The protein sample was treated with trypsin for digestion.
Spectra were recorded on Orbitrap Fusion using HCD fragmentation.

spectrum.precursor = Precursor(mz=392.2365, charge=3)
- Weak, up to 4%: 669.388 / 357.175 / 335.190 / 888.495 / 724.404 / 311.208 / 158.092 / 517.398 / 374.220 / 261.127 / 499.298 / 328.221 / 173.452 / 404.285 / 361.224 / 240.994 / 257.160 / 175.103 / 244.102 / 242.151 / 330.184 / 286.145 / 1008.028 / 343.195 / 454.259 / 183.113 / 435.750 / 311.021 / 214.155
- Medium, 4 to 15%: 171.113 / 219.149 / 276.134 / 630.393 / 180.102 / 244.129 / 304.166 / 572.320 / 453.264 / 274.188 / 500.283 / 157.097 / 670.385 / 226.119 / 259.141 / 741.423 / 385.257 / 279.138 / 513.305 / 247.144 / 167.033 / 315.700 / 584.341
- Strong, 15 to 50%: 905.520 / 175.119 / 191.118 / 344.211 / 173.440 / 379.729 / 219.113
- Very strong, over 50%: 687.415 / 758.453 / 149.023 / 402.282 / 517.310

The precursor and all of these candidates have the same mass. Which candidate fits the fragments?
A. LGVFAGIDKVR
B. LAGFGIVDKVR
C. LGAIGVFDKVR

A (LGVFAGIDKVR). The number of matched b and y ions is 13 for A, 5 for B and 6 for C.

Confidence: 99%
Fragment annotation: 687.415 = y6+, 758.453 = y7+, 402.282 = y3+, 517.310 = y4+, 905.520 = y8+, 175.119 = y1+, 191.118 = int FA-CO, 344.211 = y6++, 379.729 = y7++, 219.113 = int FA, 171.113 = b2+, 219.149 = int VF-CO, 276.134 = int FAG, 630.393 = y5+, 244.129 = int DK, 304.166 = int GVF, 453.264 = y8++, 274.188 = y2+, 500.283 = y4-NH3+, 157.097 = int GV, 670.385 = y6-NH3+, 741.423 = y7-NH3+, 385.257 = y3-NH3+, 247.144 = int VF, 315.700 = y5++, 357.175 = int AGID, 888.495 = y8-NH3+, 158.092 = y1-NH3+, 499.298 = y4-H2O+, 257.160 = y2-NH3+, 242.151 = int AGI, 343.195 = int DKV